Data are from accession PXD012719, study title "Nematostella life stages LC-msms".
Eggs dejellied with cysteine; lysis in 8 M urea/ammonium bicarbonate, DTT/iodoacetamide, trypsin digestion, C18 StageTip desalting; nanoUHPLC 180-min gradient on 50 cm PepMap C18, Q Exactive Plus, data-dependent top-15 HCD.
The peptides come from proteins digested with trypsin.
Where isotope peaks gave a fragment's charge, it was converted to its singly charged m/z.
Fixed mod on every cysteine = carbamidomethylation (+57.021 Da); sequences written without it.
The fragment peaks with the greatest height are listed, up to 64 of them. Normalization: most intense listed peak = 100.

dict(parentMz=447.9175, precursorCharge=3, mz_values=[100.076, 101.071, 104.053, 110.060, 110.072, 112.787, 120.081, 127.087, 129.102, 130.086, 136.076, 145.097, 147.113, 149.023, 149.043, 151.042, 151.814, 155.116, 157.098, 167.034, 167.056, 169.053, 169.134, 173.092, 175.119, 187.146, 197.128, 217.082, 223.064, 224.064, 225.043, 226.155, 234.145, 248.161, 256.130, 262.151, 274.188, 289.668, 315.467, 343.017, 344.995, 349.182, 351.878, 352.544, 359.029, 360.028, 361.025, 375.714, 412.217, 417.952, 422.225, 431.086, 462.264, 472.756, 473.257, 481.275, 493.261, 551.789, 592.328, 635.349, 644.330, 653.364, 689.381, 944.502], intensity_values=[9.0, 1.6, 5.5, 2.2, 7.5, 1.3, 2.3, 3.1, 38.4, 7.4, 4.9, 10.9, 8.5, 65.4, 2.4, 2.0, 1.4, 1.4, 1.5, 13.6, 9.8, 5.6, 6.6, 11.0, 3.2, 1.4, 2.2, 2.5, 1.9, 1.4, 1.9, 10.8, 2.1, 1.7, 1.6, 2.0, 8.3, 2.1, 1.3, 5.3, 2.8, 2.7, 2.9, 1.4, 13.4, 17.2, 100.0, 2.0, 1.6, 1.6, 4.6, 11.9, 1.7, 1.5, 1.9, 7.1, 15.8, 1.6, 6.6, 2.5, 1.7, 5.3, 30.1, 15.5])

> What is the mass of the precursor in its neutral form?
In daltons, 1340.731, from (m/z − 1.00728) × 3.

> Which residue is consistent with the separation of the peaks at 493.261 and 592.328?
gap=99.067; residue=valine (V); residue mass=99.068

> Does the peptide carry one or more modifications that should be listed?
Nope.

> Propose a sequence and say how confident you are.
- ATPKPSAPVASTSK - confident, 99%

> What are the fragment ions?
{"y1-H2O": 129.102, "y7": 689.381, "y5": 493.261, "y10": 944.502, "b2": 173.092, "a2": 145.097, "y1": 147.113, "y1-NH3": 130.086, "int(PKPSA)": 481.275, "y6": 592.328, "b7": 653.364, "y4": 422.225, "b7-H2O": 635.349, "y2": 234.145, "b8++": 375.714, "int(PSA)": 256.130, "y10++": 472.756}

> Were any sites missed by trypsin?
Count: 0.

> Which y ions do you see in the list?
y1, y2, y4, y5, y6, y7 and y10.

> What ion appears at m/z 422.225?
Identity of m/z 422.225: y4 - the last 4 residues (STSK), charge 1+.